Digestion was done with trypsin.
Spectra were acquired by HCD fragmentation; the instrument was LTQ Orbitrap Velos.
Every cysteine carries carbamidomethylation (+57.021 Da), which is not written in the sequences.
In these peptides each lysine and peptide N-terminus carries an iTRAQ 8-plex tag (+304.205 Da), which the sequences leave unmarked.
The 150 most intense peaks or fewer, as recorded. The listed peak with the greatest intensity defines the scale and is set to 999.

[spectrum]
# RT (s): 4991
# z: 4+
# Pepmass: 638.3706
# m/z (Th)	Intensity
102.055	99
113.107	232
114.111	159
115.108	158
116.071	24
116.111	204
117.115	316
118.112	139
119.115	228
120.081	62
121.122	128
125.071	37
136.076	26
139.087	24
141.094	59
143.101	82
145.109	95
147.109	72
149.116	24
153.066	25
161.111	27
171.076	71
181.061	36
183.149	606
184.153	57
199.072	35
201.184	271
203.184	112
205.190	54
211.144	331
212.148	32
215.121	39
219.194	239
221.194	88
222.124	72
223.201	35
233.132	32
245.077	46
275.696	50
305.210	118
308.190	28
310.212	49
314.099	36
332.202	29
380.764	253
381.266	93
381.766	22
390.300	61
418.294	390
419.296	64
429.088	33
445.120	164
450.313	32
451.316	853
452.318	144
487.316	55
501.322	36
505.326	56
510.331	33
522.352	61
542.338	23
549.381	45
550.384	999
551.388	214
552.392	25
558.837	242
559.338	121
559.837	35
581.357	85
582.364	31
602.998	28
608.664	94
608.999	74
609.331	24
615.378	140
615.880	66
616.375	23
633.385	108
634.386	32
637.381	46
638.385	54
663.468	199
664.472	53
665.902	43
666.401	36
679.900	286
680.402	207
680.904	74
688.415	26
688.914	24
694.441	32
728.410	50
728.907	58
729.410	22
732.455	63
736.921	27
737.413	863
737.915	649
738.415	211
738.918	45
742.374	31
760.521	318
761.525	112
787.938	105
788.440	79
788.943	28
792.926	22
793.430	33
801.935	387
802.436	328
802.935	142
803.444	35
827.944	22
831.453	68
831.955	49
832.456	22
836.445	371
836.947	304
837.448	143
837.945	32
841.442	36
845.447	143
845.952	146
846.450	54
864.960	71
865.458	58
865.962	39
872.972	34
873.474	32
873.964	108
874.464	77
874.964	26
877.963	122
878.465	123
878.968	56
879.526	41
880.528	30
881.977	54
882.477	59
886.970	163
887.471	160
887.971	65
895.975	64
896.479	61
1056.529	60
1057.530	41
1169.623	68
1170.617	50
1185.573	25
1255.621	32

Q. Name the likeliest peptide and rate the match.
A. LSQVLRDLEDESTPIVK (very strong)

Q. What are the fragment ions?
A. 451.316 [y1+ +K], 550.384 [y2+ +V], 275.696 [y2++], 663.468 [y3+ +I], 760.521 [y4+ +P], 380.764 [y4++], 418.294 [b1+ +L], 505.326 [b2+ +S], 633.385 [b3+ +Q], 732.455 [b4+ +V], 501.322 [b6++ +LR], 558.837 [b7++ +D], 615.378 [b8++ +L], 679.900 [b9++ +E], 737.413 [b10++ +D], 801.935 [b11++ +E], 845.447 [b12++ +S], 895.975 [b13++ +T], 487.316 [b2-H2O+], 728.410 [b10-H2O++], 792.926 [b11-H2O++], 836.445 [b12-H2O++], 886.970 [b13-H2O++], 390.300 [a1+], 183.149 [int(PI-CO)], 211.144 [int(PI)], 245.077 [int(ED)], 310.212 [int(PIV)], 102.055 [immonium E], 305.210 [cleaved tag], 113.107 [reporter ion], 114.111 [reporter ion], 115.108 [reporter ion], 116.111 [reporter ion], 117.115 [reporter ion], 118.112 [reporter ion], 119.115 [reporter ion], 121.122 [reporter ion], 184.153 [int(PI-CO) isotope], 212.148 [int(PI) isotope], 381.266 [y4++ isotope], 381.766 [y4++ 2nd isotope], 419.296 [b1+ isotope], 452.318 [y1+ isotope], 551.388 [y2+ isotope], 552.392 [y2+ 2nd isotope], 559.338 [b7++ isotope], 559.837 [b7++ 2nd isotope], 615.880 [b8++ isotope], 616.375 [b8++ 2nd isotope], 634.386 [b3+ isotope], 664.472 [y3+ isotope], 680.402 [b9++ isotope], 680.904 [b9++ 2nd isotope], 728.907 [b10-H2O++ isotope], 729.410 [b10-H2O++ 2nd isotope], 737.915 [b10++ isotope], 738.415 [b10++ 2nd isotope], 738.918 [b10++ 3rd isotope], 761.525 [y4+ isotope], 793.430 [b11-H2O++ isotope], 802.436 [b11++ isotope], 802.935 [b11++ 2nd isotope], 803.444 [b11++ 3rd isotope], 836.947 [b12-H2O++ isotope], 837.448 [b12-H2O++ 2nd isotope], 837.945 [b12-H2O++ 3rd isotope], 845.952 [b12++ isotope], 846.450 [b12++ 2nd isotope], 887.471 [b13-H2O++ isotope], 887.971 [b13-H2O++ 2nd isotope], 896.479 [b13++ isotope]